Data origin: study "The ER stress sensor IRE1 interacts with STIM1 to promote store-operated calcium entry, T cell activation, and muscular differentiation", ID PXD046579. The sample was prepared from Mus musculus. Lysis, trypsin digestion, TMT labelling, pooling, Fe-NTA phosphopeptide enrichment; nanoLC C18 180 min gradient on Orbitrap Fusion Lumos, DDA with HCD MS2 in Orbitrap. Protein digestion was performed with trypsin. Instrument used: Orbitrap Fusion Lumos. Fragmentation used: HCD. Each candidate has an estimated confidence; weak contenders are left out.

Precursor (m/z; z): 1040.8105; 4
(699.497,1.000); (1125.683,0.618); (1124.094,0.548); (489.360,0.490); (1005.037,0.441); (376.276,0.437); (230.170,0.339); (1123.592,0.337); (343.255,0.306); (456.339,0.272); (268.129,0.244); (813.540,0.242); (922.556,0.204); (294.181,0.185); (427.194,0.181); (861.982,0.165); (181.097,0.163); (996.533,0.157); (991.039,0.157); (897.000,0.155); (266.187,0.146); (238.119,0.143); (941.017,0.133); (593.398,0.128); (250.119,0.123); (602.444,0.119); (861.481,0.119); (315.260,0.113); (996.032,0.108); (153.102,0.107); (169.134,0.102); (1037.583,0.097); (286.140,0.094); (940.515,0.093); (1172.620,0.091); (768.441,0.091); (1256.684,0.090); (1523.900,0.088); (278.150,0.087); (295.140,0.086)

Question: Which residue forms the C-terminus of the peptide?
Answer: That is lysine (K).

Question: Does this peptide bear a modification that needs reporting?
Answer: Yes (a TMT 6/10/11-plex tag on the N-terminus, phosphorylation on T18 and a TMT 6/10/11-plex tag on K33).

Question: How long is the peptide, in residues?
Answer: The peptide has 33 residues.

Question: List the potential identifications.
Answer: [+229.1629]-LIHTLDDRTQLWASEPGT[+79.9663]PPVPTSLPSQNPILK[+229.1629]
Confidence: fairly high
Runners-up: n/a

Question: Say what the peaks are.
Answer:
376.276 → y1
489.360 → y2
602.444 → y3
699.497 → y4
813.540 → y5
1125.683 → y8
1523.900 → y12
343.255 → b1
456.339 → b2
593.398 → b3
922.556 → b6
1037.583 → b7
768.441 → b11²⁺
861.481 → b12²⁺
897.000 → b13²⁺
940.515 → b14²⁺
1005.037 → b15²⁺
991.039 → y16-NH3²⁺
996.032 → b15-H2O²⁺
996.533 → b15-NH3²⁺
1123.592 → b18-H3PO4²⁺
315.260 → a1
268.129 → internal-PTS-H2O
286.140 → internal-PTS
294.181 → internal-PPV
427.194 → internal-PSQN
230.170 → whole tag
861.982 → b12²⁺ 13C
941.017 → b14²⁺ 13C
1124.094 → b18-H3PO4²⁺ 13C

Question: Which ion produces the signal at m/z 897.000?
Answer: Peak at m/z 897.000, assigned b13²⁺: the first 13 residues (LIHTLDDRTQLWA), charge 2+.

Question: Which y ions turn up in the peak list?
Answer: y1, y2, y3, y4, y5, y8 and y12.